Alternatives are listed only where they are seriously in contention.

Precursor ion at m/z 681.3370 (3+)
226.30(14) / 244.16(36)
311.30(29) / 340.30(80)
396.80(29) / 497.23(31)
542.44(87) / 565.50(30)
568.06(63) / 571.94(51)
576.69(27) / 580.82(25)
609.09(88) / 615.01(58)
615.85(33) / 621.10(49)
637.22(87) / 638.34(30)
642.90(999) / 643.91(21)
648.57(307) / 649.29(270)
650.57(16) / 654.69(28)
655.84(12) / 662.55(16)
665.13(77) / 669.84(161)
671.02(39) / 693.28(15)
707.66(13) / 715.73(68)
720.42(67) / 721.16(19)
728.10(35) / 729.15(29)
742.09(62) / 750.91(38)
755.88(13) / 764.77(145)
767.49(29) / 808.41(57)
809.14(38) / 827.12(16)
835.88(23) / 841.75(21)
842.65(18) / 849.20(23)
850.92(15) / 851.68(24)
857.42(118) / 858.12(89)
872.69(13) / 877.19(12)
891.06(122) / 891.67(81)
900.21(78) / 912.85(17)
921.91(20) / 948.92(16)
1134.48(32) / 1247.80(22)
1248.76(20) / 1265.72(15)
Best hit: EAQWAQAQRT[+79.9663]LHGLQPK
Chance of being right: 0.99
Not ruled out: -
Theoretical neutral mass: 2040.9895 Da
Error: -0.1 ppm
Cleavages seen: 9 of 16
Fragment ions: y(2) at 244.16; y(6) 2+ at 340.30; y(7) 2+ at 396.80; b(4)-H2O at 497.23; y(5) at 542.44; y(9) 2+ at 565.50; b(10)-H3PO4 2+ at 576.69; y(15)-H2O 3+ or y(15)-NH3 3+ at 609.09; precursor-H3PO4 3+ at 648.57; y(11) 2+ at 665.13; y(13)-H3PO4 2+ at 715.73; b(12) 2+ at 750.91; y(13) 2+ at 764.77; b(7)-H2O at 767.49; y(14)-H3PO4 2+ at 808.41; b(14) 2+ at 835.88; y(14) 2+ at 857.42; b(15)-H2O 2+ at 891.06; b(11)-H3PO4 at 1265.72

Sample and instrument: Material from Arabidopsis thaliana was analysed. Experimental condition: material: guard cell protoplasts; extract: phosphopeptide enrichment (HAMMOC titania). The protein sample was treated with trypsin for digestion. Spectra from LTQ Orbitrap. MS2 resolution: low (0.5 m/z tolerance).